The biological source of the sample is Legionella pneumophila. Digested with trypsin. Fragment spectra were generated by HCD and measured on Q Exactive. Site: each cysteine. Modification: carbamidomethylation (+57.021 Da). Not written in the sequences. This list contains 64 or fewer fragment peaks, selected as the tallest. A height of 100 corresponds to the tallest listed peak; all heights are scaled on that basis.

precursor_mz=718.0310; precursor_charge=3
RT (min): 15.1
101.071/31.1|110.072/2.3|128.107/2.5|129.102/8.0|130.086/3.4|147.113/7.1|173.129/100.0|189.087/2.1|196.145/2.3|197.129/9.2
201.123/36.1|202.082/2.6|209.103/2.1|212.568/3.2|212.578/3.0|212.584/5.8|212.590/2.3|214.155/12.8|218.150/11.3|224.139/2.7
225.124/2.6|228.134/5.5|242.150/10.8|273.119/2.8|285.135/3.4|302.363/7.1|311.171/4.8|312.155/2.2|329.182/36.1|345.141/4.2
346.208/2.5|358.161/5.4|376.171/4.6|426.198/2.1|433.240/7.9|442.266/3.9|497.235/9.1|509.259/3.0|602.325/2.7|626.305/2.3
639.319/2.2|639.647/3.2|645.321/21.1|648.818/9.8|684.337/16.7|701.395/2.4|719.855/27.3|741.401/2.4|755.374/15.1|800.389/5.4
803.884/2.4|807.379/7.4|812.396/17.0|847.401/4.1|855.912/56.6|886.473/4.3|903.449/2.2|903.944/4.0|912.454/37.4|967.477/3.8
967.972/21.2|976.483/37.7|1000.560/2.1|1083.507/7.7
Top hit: TVQLSNAAAGRPADN(-nh3)GNVSQAK, doubtful, 35%; TVQLSNAAAGRPADNGN(-nh3)VSQAK, doubtful, 35%
Positional isomers that this scan does not fully resolve.
Precursor neutral mass: 2151.071 Da
Peak assignments (best match): 147.113 [y1], 218.150 [y2], 346.208 [y3], 433.240 [y4], 800.389 [y8], 1083.507 [y11], 648.818 [y13^2], 684.337 [y14^2], 719.855 [y15^2], 755.374 [y16^2], 812.396 [y17^2], 855.912 [y18^2], 912.454 [y19^2], 976.483 [y20^2], 201.123 [b2], 329.182 [b3], 442.266 [b4], 903.944 [b19^2], 967.972 [b20^2], 129.102 [y1-H2O], 130.086 [y1-NH3], 803.884 [y17-NH3^2], 847.401 [y18-NH3^2], 903.449 [y19-H2O^2], 967.477 [y20-H2O^2], 311.171 [b3-H2O], 312.155 [b3-NH3], 173.129 [a2], 202.082 [int SN], 214.155 [int QL-CO], 228.134 [int VQ], 242.150 [int QL], 273.119 [int SNA], 101.071 [immonium Q]